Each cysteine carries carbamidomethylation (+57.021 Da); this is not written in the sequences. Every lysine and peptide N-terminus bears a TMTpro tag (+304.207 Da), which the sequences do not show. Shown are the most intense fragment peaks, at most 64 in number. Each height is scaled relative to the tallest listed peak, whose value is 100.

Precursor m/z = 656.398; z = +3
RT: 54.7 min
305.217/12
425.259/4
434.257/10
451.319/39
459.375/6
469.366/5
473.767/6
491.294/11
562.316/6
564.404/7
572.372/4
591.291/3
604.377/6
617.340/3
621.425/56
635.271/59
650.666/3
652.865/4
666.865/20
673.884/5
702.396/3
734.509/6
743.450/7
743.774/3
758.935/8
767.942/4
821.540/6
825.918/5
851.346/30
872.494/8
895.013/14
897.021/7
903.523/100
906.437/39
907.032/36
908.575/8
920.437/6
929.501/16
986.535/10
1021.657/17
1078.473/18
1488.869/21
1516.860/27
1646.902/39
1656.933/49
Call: EQLRDISSIGLK
Match confidence: 99%
Modified residues: only the fixed ones
Theoretical neutral mass: 1966.1708 Da
Matched intensity: 32%
From protein: Cullin-associated NEDD8-dissociated protein 1 (CAND1, Q86VP6)
Location: 100-111
Protein's organism: Homo sapiens
Neutral mass: 1966.172 Da
Order taken from the database: L3-D5
Peak labels: 451.319 is y1 | 564.404 is y2 | 621.425 is y3 | 734.509 is y4 | 821.540 is y5 | 908.575 is y6 | 1021.657 is y7 | 434.257 is b1 | 562.316 is b2 | 473.767 is b5++ | 617.340 is b8++ | 673.884 is b9++ | 702.396 is b10++ | 1516.860 is b11 | 758.935 is b11++ | 929.501 is b5-NH3 | 1488.869 is a11

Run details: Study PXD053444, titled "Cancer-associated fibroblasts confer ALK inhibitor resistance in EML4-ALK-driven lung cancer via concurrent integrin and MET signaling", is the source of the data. The sample was taken from Homo sapiens. Sample details: run type: fraction series; extract: whole proteome (no phospho-enrichment); tmt channels: vehicle (DMSO) or ALK inhibitor (AL1), monoculture or coculture with fibroblasts, 4 replicates each; fraction: 18. Digestion: trypsin. Spectra were acquired on Q Exactive.